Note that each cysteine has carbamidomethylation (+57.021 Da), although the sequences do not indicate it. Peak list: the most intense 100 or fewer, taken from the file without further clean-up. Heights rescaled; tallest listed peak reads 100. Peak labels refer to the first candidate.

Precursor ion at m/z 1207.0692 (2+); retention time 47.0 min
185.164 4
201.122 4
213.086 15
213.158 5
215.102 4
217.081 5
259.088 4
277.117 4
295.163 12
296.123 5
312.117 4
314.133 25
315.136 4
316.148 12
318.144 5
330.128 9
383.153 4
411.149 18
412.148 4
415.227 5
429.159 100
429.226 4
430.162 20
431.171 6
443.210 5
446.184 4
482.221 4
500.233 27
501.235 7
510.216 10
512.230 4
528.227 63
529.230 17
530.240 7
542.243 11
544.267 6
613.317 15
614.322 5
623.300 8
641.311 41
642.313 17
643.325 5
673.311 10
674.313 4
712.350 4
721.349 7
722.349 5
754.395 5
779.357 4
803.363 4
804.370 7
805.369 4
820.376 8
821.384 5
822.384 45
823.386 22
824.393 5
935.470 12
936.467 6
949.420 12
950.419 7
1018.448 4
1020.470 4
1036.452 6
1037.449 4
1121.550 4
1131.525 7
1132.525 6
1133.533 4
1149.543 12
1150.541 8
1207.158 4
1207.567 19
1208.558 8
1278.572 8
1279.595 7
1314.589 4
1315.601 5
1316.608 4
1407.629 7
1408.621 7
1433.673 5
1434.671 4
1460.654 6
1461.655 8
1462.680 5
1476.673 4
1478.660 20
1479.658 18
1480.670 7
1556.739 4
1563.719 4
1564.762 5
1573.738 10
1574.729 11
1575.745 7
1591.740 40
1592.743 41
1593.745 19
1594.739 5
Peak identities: 295.163 -> y2+, 822.384 -> y7+, 935.470 -> y8+, 415.227 -> b4+, 544.267 -> b5+, 673.311 -> b6+, 820.376 -> b7+, 949.420 -> b8+, 1036.452 -> b9+, 1149.543 -> b10+, 1278.572 -> b11+, 1407.629 -> b12+, 1478.660 -> b13+, 1591.740 -> b14+, 804.370 -> y7-H2O+, 803.363 -> b7-NH3+, 1018.448 -> b9-H2O+, 1131.525 -> b10-H2O+, 1460.654 -> b13-H2O+, 1573.738 -> b14-H2O+, 1574.729 -> b14-NH3+, 296.123 -> int(PDT-H2O), 312.117 -> int(EEA-H2O), 314.133 -> int(PDT), 316.148 -> int(TDV), 330.128 -> int(EEA), 429.159 -> int(PDTD), 431.171 -> int(DTDV), 443.210 -> int(IEEA), 528.227 -> int(PDTDV), 641.311 -> int(PDTDVL), 315.136 -> int(PDT) iso1, 430.162 -> int(PDTD) iso1, 529.230 -> int(PDTDV) iso1, 642.313 -> int(PDTDVL) iso1, 674.313 -> b6+ iso1, 805.369 -> y7-H2O+ iso1, 821.384 -> b7+ iso1, 823.386 -> y7+ iso1, 824.393 -> y7+ iso2, 936.467 -> y8+ iso1, 950.419 -> b8+ iso1, 1037.449 -> b9+ iso1, 1132.525 -> b10-H2O+ iso1, 1133.533 -> b10-H2O+ iso2, 1150.541 -> b10+ iso1, 1408.621 -> b12+ iso1, 1461.655 -> b13-H2O+ iso1, 1479.658 -> b13+ iso1, 1480.670 -> b13+ iso2, 1575.745 -> b14-NH3+ iso1, 1592.743 -> b14+ iso1, 1593.745 -> b14+ iso2, 1594.739 -> b14+ iso3
Leading candidate: GTKQEEFESIEEALPDTDVLY 99%
Mods: none
Elemental formula: C106H161N23O41
Theoretical neutral mass: 2412.1220 Da
Error: +0.8 ppm
Backbone bonds with an ion: 12 of 20
Taxon: Homo sapiens
Precursor neutral mass: 2412.124 Da
Termini: one end was not made by the enzyme
Residues whose order the peaks leave open: G1-Q4, P15-V19, L20-Y21

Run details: The biological material was derived from Homo sapiens. Conditions of this sample: strain: HepG2; material: cell lysate; genotype: stable expression of FLAG-tagged CAD; treatment: pull-down with bait FLAG-CAD; extract: anti-FLAG M2 affinity purification, on-bead tryptic digest. The protease used was trypsin. Acquisition details: instrument Q Exactive, fragmentation HCD.